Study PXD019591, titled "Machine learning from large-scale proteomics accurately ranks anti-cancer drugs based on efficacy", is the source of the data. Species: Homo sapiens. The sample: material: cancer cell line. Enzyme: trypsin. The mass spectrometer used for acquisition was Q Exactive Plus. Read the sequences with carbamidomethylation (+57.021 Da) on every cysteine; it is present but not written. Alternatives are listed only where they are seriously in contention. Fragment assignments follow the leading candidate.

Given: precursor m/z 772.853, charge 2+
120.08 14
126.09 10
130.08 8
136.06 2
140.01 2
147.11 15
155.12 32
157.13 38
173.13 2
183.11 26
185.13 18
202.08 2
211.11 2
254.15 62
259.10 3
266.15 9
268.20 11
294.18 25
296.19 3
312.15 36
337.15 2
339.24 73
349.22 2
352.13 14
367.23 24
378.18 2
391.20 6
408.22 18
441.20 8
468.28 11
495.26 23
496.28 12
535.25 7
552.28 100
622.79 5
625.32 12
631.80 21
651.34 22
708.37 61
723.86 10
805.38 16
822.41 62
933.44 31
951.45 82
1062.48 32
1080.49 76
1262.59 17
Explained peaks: 147.11 = y1 +K, 408.22 = y3 +NF, 495.26 = y4 +S, 552.28 = y5 +G, 651.34 = y6 +V, 708.37 = y7 +G, 822.41 = y8 +N, 951.45 = y9 +E, 1080.49 = y10 +E, 185.13 = b2 +AL, 352.13 = b3 +S[Phospho], 130.08 = y1-NH3, 391.20 = y3-NH3, 535.25 = y5-NH3, 805.38 = y8-NH3, 933.44 = y9-H2O, 1062.48 = y10-H2O, 1262.59 = y12-H3PO4, 631.80 = y12-H3PO4^2, 254.15 = b3-H3PO4, 367.23 = b4-H3PO4, 496.28 = b5-H3PO4, 625.32 = b6-H3PO4, 157.13 = a2, 723.86 = p-H3PO4^2, 202.08 = int(SN), 259.10 = int(GSN)
Sequence: ALS[Phospho]LEENGVGSNFK (confidence 0.99)
Modified residues: phosphorylation on S3; Matched intensity: 74%; Organism: Homo sapiens; Measured neutral mass: 1543.691 Da; Order taken from the database: A1-L2, N12-F13